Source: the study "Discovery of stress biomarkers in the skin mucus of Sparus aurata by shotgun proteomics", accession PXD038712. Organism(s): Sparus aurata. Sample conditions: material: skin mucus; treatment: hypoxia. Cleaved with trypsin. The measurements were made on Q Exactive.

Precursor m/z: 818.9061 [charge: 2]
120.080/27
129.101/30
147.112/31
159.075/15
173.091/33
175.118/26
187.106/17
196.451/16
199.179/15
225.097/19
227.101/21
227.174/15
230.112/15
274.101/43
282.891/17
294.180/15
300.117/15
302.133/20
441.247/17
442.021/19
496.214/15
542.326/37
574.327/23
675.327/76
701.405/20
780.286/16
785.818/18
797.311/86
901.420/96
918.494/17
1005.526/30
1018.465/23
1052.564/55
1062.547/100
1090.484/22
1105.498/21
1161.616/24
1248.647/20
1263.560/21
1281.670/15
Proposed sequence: TAESSVGSSSAVLNTAR
Reliability: 0.90
PTMs: none
Precursor error: -5.3 ppm
Cleavages seen: 9 of 16
Taxon: Sparus aurata
Fragment annotation:
- 1062.547: y11
- 173.091: b2
- 1005.526: y10
- 175.118: y1
- 1161.616: y12
- 574.327: y5
- 302.133: b3
- 1248.647: y13
- 918.494: y9
Likely interfering peptide: SADVSASSGAWQAGEGR (2+), giving b2 159.075, b3 274.101, y10 1018.465, y11 1105.498, y13 1263.560